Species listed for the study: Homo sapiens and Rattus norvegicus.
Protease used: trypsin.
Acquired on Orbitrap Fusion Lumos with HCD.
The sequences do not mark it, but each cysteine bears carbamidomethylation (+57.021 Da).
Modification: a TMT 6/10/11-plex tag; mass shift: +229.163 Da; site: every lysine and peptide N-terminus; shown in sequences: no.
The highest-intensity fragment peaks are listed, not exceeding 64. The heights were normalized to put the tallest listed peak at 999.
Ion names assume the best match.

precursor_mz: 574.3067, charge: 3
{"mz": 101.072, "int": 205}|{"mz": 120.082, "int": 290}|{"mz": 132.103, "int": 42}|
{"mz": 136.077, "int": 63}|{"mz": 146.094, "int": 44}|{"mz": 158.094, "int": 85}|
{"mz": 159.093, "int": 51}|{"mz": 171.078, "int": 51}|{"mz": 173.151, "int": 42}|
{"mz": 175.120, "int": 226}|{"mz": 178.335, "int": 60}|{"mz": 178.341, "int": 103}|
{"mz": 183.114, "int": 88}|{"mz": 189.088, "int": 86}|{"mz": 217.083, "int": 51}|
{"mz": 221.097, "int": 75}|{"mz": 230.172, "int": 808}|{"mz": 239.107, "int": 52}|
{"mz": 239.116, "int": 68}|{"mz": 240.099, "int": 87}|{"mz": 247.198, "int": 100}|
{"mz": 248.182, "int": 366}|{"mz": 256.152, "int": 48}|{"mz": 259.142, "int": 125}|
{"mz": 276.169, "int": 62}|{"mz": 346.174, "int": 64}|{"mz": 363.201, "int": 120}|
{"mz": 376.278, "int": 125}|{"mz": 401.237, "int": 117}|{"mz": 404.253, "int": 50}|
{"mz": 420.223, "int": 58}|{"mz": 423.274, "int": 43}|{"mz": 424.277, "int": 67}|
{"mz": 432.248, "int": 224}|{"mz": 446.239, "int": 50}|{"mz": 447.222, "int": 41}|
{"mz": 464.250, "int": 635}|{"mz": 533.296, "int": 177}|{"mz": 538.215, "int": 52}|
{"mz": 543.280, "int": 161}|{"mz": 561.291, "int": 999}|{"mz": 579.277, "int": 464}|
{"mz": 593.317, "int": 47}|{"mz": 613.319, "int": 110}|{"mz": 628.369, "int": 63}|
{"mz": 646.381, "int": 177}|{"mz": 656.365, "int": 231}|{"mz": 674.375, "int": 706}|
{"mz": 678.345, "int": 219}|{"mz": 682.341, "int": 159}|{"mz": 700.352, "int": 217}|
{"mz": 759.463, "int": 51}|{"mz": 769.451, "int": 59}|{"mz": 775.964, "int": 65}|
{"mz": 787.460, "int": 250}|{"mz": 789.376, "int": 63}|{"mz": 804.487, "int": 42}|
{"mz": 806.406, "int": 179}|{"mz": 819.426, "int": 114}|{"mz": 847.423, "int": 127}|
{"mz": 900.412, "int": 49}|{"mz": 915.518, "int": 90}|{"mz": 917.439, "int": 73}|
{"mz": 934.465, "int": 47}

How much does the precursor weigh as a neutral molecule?
1719.898 Da, obtained as 3 × (m/z − 1.00728).

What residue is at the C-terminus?
R, that is, arginine.

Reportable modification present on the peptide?
Yes, record oxidation on W1.

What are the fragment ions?
y_1 +R 175.120, y_2 +T 276.169, y_3 +S 363.201, y_4 +T 464.250, y_5 +D 579.277, y_6 +V 678.345, y_7 +Q 806.406, y_8 +Q 934.465, b_1 +W[+15.9949] 432.248, b_2 +E 561.291, b_3 +L 674.375, b_4 +L 787.460, b_5 +Q 915.518, y_1-NH3 158.094, y_2-NH3 259.142, y_3-NH3 346.174, y_4-H2O 446.239, y_4-NH3 447.222, y_7-NH3 789.376, y_8-NH3 917.439, b_2-H2O 543.280, b_3-H2O 656.365, b_4-H2O 769.451, a_1 404.253, a_2 533.296, a_3 646.381, a_4 759.463, int. TS-H2O 171.078, int. TS 189.088, int. DT 217.083, Imm-Q 101.072, Imm-W 159.093, tag ion 230.172

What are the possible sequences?
W[+15.9949]ELLQQVDTSTR
Match confidence: 0.90

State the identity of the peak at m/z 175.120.
Peak at m/z 175.120, assigned y_1: the last residue (R), charge 1+.